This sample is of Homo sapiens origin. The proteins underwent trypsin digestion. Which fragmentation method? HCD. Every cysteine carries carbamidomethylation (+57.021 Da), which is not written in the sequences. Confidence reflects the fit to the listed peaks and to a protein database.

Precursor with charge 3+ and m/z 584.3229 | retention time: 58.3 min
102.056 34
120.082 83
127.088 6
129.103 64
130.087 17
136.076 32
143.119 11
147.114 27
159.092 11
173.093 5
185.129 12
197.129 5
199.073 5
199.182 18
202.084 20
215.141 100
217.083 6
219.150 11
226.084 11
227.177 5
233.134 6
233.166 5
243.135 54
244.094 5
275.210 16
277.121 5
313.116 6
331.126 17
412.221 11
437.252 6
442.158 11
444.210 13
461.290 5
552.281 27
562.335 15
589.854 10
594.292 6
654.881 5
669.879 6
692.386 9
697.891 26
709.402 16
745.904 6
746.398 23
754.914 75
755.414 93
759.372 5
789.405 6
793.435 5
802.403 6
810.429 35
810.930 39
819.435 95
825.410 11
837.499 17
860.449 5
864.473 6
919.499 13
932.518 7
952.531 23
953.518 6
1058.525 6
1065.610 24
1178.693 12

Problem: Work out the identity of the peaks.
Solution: y_1 +K (147.114), y_2 +K (275.210), y_3 +W (461.290), y_4 +T (562.335), y_5 +F (709.402), y_6 +K (837.499), y_7 +D (952.531), y_8 +L (1065.610), y_9 +L (1178.693), y_9^2 (589.854), y_11^2 +SE (697.891), y_12^2 +N (754.914), y_13^2 +E (819.435), b_2 +IE (243.135), b_4 +NS (444.210), y_1-H2O (129.103), y_1-NH3 (130.087), y_5-NH3 (692.386), y_12-H2O^2 (745.904), y_12-NH3^2 (746.398), y_13-H2O^2 (810.429), y_13-NH3^2 (810.930), a_2 (215.141), internal-SE-H2O (199.073), internal-LL-CO (199.182), internal-NS (202.084), internal-SE (217.083), internal-EN-H2O (226.084), internal-LL (227.177), internal-EN (244.094), internal-ENS-H2O (313.116), internal-ENS (331.126), E immonium (102.056), F immonium (120.082), W immonium (159.092), y_12^2 M+1 (755.414)

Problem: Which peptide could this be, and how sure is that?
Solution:
- IENSELLDKFTWKK, 0.99

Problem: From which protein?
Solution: Zinc finger CCCH-type antiviral protein 1 (ZC3HAV1, Q7Z2W4), residues 762 to 775.

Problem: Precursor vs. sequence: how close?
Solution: The computed m/z is 584.3173; the error is therefore +9.5 ppm.

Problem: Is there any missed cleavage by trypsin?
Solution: missed=2; after K9 and K13.

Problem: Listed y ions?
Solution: y1, y2, y3, y4, y5, y6, y7, y8, y9, y11, y12 and y13.